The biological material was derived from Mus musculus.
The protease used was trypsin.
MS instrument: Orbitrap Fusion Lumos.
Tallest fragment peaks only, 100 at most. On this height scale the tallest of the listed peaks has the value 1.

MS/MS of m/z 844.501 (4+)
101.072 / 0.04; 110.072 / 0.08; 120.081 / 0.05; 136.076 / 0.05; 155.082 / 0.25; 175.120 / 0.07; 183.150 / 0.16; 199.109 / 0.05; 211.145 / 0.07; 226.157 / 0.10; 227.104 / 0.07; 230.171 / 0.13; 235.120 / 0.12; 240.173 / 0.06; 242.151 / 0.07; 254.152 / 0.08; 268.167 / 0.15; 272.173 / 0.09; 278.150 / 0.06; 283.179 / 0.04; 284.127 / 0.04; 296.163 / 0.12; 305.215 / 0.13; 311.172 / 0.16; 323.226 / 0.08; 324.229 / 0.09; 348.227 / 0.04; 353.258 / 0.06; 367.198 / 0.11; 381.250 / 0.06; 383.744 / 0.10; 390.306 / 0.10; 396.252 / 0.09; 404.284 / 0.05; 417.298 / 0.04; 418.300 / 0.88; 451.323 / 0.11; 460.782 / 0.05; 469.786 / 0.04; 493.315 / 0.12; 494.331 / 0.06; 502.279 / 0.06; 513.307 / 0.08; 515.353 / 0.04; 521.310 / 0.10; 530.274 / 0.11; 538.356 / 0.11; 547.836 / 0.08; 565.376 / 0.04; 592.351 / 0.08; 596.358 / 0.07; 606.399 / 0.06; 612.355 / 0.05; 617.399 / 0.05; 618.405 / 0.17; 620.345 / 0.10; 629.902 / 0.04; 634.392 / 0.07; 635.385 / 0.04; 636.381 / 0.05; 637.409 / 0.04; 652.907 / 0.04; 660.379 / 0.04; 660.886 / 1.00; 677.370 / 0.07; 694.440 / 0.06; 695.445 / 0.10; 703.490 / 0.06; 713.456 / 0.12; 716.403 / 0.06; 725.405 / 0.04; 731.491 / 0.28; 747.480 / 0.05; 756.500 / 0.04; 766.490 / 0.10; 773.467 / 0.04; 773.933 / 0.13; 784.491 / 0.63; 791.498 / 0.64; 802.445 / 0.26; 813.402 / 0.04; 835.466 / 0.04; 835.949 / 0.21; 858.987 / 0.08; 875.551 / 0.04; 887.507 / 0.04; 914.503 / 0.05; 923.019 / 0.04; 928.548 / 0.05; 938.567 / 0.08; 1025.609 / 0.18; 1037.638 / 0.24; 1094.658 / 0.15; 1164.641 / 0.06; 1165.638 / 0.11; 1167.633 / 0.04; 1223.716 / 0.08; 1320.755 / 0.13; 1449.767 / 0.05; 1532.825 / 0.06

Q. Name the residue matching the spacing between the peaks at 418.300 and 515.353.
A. A residue mass of 97.053, that of proline (P), matches the observed gap of 97.053.

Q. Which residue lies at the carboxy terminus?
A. Lysine, K.

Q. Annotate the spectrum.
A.
660.89,y10^2
418.30,b1
791.50,y5
784.49,b5
802.45,y13^2
155.08,int(PG)
1037.64,b8
1025.61,y7
311.17,int(PGVG)
183.15,int(PL-CO)
1094.66,b9
268.17,int(GPL)
773.93,y12^2
1320.76,y10
305.22,cleaved tag
296.16,int(PPT)
713.46,b4
235.12,int(PH)
451.32,y1
538.36,y2
530.27,int(PPTPH)
367.20,int(PPTA)
390.31,a1
766.49,b5-H2O
695.45,b4-H2O
521.31,int(PGVGPL)
396.25,y5^2
324.23,int(PLL)
938.57,b7
513.31,y7^2
858.99,y14^2
254.15,int(PGV)
110.07,imm. H
1223.72,y9
242.15,int(LQ)
211.15,int(PL)
227.10,int(PE)
278.15,int(PPT-H2O)
381.25,int(GPLL)
716.40,y11-H2O^2
694.44,y4
928.55,y6
199.11,int(PT)
914.50,y15-NH3^2
612.36,y9^2
756.50,a5
565.38,int(PLLLQ)
725.41,y11^2
284.13,int(GPE)
515.35,b2
923.02,y15^2
101.07,imm. Q

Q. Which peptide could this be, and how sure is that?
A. {"(tmtpro)-LPPTAPGVGPLLLQLGPEPPTPHPGVSK(tmtpro)": "very strong, 99%"}

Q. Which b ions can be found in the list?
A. b1, b2, b4, b5, b7, b8 and b9.

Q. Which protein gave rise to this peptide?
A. SH3 and multiple ankyrin repeat domains protein 1 (Shank1, D3YZU1), residues 1454 to 1481.